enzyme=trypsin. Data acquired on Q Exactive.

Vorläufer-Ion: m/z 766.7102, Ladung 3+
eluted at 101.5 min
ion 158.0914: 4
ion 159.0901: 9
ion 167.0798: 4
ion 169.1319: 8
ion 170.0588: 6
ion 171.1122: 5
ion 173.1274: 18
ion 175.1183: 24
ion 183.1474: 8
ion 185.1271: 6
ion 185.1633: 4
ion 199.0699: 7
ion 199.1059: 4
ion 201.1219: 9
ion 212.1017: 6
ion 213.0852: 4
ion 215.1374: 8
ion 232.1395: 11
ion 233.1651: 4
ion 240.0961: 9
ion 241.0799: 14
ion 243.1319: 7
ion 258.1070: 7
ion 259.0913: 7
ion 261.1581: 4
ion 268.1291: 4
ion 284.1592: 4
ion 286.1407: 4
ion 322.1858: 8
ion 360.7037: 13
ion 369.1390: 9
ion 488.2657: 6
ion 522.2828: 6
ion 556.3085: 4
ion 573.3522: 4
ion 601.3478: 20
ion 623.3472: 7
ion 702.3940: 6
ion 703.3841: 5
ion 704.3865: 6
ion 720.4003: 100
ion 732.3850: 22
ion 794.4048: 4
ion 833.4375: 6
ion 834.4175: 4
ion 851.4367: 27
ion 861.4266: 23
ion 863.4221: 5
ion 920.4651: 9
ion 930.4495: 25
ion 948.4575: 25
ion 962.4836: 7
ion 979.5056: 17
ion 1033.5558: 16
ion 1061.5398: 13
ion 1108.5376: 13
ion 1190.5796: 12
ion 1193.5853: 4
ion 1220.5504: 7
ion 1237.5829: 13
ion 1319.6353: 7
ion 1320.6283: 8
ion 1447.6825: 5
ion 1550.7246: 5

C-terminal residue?
R = arginine.

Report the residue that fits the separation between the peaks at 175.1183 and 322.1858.
The spacing comes out at 147.0675. That corresponds to phenylalanine (F), residue mass 147.0684.

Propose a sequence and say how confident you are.
RMVTLMESIEEQMPTSLFR - near certain

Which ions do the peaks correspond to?
158.0914: y1-NH3+ | 171.1122: internal PT-CO | 173.1274: internal VT-CO | 175.1183: y1+ | 199.1059: internal PT | 201.1219: internal VT | 215.1374: internal TL | 233.1651: internal LF-CO | 240.0961: internal EQ-H2O | 241.0799: internal EE-H2O | 243.1319: internal IE | 258.1070: internal EQ | 259.0913: internal EE | 261.1581: internal LF | 268.1291: internal PTS-H2O | 286.1407: internal PTS | 322.1858: y2+ | 360.7037: y6++ | 488.2657: b4+ | 573.3522: a5+ | 601.3478: b5+ | 623.3472: y5+ | 702.3940: y6-H2O+ | 704.3865: a6+ | 720.4003: y6+ | 732.3850: b6+ | 833.4375: y7-H2O+ | 834.4175: y7-NH3+ | 851.4367: y7+ | 861.4266: b7+ | 920.4651: a8+ | 930.4495: b8-H2O+ | 948.4575: b8+ | 979.5056: y8+ | 1061.5398: b9+ | 1108.5376: y9+ | 1190.5796: b10+ | 1220.5504: y10-NH3+ | 1237.5829: y10+ | 1319.6353: b11+ | 1320.6283: b11+ 13C | 1447.6825: b12+

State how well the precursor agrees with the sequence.
Error -5.7 ppm vs. calculated m/z 766.7145.

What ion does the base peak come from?
For m/z 720.4003, the assignment is y6+: the last 6 residues (PTSLFR), charge 1+.

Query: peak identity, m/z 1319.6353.
The peak at m/z 1319.6353 is the ion b11+, which here means the first 11 residues (RMVTLMESIEE), charge 1+.